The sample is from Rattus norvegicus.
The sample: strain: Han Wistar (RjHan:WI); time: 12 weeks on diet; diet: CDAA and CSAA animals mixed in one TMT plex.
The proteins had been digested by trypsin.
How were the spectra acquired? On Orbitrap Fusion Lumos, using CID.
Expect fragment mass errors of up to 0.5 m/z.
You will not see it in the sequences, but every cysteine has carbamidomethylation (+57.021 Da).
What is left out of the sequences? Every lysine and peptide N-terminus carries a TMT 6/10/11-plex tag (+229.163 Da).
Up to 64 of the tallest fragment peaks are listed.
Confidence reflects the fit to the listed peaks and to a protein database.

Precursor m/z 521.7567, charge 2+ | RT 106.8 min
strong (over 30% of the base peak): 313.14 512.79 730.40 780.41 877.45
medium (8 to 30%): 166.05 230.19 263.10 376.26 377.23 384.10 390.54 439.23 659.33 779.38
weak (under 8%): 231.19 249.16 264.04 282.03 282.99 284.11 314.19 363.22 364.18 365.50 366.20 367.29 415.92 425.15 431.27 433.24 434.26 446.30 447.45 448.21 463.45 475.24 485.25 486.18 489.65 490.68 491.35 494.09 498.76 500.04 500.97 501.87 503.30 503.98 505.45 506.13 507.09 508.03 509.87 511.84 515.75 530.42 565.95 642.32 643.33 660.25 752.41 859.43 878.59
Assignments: y1 166.05; y2 313.14; y3-18 366.20; y3 384.10; p-18^2+ 512.79; b3 530.42; b4-17 642.32; b4 659.33; b4 13C 660.25; b5 730.40; b6 877.45; b6 13C 878.59
Top candidate: ATQEAFM(ox) - very likely, 95%
Elemental formula: C42[13C]4H72N9[15N]O15S | Share of listed intensity explained: 51% | Backbone bonds with an ion: 4 of 6 | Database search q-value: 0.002 | Source protein: Fructose-bisphosphate aldolase B (Aldob, P00884) | Position in protein: 323-329 | Taxon: Rattus norvegicus | Neutral mass: 1041.499 Da | Specificity: one end was not made by the enzyme | Order taken from the database: A1-Q3